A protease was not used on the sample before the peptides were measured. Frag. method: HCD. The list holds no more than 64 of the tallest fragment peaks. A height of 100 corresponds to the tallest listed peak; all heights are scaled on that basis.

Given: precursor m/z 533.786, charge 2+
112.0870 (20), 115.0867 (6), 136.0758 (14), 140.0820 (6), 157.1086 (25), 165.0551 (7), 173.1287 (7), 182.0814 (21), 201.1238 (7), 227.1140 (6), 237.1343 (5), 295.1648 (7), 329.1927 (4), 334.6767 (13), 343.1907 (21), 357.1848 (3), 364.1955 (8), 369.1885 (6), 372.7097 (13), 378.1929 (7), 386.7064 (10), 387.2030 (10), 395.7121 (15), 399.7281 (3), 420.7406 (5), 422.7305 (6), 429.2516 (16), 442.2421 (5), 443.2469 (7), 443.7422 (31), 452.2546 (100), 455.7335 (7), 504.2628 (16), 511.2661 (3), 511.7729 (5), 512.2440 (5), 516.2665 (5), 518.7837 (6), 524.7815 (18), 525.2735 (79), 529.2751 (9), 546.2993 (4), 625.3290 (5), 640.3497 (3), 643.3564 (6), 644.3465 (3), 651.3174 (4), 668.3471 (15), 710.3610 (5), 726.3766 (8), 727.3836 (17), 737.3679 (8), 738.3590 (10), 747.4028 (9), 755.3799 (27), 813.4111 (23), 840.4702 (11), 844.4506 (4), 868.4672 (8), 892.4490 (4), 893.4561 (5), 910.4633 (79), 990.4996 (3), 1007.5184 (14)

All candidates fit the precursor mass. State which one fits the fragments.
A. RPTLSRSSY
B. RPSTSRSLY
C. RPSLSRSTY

B, peptide RPSTSRSLY.

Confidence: 99%
Fragment assignments:
182.0814	y(1)
295.1648	y(2)
625.3290	y(5)
726.3766	y(6)
813.4111	y(7)
910.4633	y(8)
455.7335	y(8)^2
442.2421	b(4)
529.2751	b(5)
343.1907	b(6)^2
386.7064	b(7)^2
443.2469	b(8)^2
892.4490	y(8)-18
237.1343	b(2)-17
511.2661	b(5)-18
512.2440	b(5)-17
668.3471	b(6)-17
334.6767	b(6)-17^2
755.3799	b(7)-17
378.1929	b(7)-17^2
868.4672	b(8)-17
524.7815	parent-18^2
525.2735	parent-17^2
173.1287	int. SL-28
201.1238	int. SL
112.0870	immonium R-17
136.0758	immonium Y